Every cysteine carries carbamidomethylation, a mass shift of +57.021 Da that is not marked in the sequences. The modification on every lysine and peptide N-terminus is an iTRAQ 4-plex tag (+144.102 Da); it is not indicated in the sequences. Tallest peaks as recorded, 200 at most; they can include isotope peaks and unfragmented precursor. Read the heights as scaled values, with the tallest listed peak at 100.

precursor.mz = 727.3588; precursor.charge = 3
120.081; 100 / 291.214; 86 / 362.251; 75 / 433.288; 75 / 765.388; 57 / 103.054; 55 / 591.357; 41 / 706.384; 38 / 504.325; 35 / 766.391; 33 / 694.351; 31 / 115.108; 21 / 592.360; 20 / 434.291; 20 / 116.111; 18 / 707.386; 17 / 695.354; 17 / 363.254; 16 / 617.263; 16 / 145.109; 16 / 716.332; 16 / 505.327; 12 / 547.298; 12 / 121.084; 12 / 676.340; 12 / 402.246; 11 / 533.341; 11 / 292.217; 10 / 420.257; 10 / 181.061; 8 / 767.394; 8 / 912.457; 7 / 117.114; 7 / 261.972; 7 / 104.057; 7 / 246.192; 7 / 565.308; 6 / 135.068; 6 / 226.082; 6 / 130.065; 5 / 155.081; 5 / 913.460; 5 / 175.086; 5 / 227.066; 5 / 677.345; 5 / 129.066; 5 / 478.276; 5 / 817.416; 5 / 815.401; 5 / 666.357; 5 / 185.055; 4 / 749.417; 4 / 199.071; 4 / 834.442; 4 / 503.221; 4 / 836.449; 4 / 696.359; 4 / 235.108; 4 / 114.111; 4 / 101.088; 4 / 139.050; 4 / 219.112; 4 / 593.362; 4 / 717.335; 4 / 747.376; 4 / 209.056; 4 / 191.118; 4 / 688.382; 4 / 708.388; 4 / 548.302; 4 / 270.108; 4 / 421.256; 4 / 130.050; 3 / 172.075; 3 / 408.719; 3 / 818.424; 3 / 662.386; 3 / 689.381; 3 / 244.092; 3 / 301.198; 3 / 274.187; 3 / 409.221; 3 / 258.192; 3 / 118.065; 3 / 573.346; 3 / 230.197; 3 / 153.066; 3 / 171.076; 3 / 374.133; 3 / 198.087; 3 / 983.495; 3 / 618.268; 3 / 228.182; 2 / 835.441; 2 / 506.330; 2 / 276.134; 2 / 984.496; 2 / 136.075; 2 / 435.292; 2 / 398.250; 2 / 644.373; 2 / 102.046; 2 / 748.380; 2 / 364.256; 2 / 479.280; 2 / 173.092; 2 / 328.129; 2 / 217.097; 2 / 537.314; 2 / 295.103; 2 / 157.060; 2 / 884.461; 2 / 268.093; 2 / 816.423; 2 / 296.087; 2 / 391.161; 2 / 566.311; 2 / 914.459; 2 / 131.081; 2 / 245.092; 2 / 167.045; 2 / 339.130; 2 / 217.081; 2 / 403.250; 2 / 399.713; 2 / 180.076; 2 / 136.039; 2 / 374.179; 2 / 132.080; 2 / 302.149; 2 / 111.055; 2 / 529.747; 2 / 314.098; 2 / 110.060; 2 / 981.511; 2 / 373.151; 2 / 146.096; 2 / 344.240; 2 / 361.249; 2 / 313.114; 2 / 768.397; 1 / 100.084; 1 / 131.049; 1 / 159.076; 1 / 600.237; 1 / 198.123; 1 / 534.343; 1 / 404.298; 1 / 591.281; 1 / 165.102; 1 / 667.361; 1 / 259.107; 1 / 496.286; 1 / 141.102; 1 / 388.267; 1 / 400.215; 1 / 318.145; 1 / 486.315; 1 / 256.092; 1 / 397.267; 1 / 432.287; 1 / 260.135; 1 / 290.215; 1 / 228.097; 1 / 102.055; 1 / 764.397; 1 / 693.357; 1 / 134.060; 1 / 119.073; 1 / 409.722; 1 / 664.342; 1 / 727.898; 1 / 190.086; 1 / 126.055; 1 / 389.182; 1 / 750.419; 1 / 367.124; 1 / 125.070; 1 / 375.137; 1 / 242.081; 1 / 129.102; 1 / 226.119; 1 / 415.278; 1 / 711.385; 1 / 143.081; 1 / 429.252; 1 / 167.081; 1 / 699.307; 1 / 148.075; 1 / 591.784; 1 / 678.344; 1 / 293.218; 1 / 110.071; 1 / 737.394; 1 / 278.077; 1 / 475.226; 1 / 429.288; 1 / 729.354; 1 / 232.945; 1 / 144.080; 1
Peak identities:
291.214	y1 +K
362.251	y2 +A
433.288	y3 +A
504.325	y4 +A
591.357	y5 +S
706.384	y6 +D
834.442	y7 +Q
981.511	y8 +F
258.192	b1 +L
478.276	b3 +YG
565.308	b4 +S
694.351	b5 +E
765.388	b6 +A
912.457	b7 +F
983.495	b8 +A
274.187	y1-17
344.240	y2-18
415.278	y3-18
486.315	y4-18
573.346	y5-18
817.416	y7-17
408.719	y7-18^2
547.298	b4-18
676.340	b5-18
747.376	b6-18
230.197	a1
537.314	a4
666.357	a5
737.394	a6
884.461	a7
131.081	internal-SA-28
143.081	internal-AA
155.081	internal-AT-18
159.076	internal-SA
173.092	internal-AT
191.118	internal-AF-28
199.071	internal-SE-18
217.081	internal-SE
219.112	internal-AF
244.092	internal-QD
276.134	internal-FQ
391.161	internal-DFQ
102.055	E immonium
120.081	F immonium
136.075	Y immonium
145.109	intact tag
114.111	tag reporter
115.108	tag reporter
116.111	tag reporter
117.114	tag reporter
121.084	F immonium 13C
292.217	y1 13C
293.218	y1 13C2
363.254	y2 13C
364.256	y2 13C2
409.221	y7-18^2 13C
409.722	y7-18^2 13C2
434.291	y3 13C
435.292	y3 13C2
479.280	b3 13C
505.327	y4 13C
506.330	y4 13C2
548.302	b4-18 13C
566.311	b4 13C
592.360	y5 13C
593.362	y5 13C2
667.361	a5 13C
677.345	b5-18 13C
678.344	b5-18 13C2
695.354	b5 13C
696.359	b5 13C2
707.386	y6 13C
708.388	y6 13C2
748.380	b6-18 13C
766.391	b6 13C
767.394	b6 13C2
768.397	b6 13C3
818.424	y7-17 13C
835.441	y7 13C
913.460	b7 13C
914.459	b7 13C2
984.496	b8 13C
Best match: LYGSEAFATDFQDSAAAK
Confidence in the match: 0.99
Competing matches: -
Formula: C92[13C]6H146N22[15N]2O32; Calculated monoisotopic mass: 2179.0677 Da; Error: -6.0 ppm; Explained intensity: 72%; Bonds covered: 15 of 17; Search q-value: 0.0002; From protein: Alpha-1-antichymotrypsin (SERPINA3, P01011); Protein positions: 160-177; Protein's organism: Homo sapiens; Observed mass: 2179.055 Da

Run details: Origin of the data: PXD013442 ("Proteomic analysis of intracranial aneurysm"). Sample: Homo sapiens. Experimental condition: material: brain vessel tissue; groups in itraq mix: control and three intracranial aneurysm subgroups (pooled). Cleavage enzyme: trypsin. Data were collected with HCD fragmentation on LTQ Orbitrap.